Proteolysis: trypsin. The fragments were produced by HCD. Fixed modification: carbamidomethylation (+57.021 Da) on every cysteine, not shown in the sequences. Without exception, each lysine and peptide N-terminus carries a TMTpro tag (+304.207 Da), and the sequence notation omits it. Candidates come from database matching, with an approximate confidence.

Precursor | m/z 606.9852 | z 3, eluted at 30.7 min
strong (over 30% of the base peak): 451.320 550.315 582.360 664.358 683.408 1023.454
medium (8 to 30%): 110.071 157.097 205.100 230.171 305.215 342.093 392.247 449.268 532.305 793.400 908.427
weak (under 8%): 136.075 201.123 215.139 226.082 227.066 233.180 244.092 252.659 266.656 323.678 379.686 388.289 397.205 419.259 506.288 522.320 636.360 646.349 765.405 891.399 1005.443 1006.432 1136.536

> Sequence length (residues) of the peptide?
Peptide length = 11 residues.

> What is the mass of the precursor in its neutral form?
Using (m/z − 1.00728) × 3, the mass is 1817.934 Da.

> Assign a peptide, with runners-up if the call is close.
SGTNEDDLTMK [almost certain, 99%]

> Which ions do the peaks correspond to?
y1	451.320
b7	1023.454
y2	582.360
y3	683.408
b4	664.358
b3	550.315
b2	449.268
b6	908.427
b1	392.247
b5	793.400
b3-H2O	532.305
tag ion	305.215
a3	522.320
internal NE	244.092
b7-H2O	1005.443
b7-NH3	1006.432
b6-NH3	891.399
internal LT	215.139
a5	765.405
b4-H2O	646.349
b8	1136.536
a4	636.360
internal NE-H2O	226.082

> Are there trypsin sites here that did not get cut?
None were missed.

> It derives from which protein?
DNA-directed RNA polymerase III subunit RPC1 (POLR3A, O14802), residues 272 to 282.

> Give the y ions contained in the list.
y1, y2 and y3.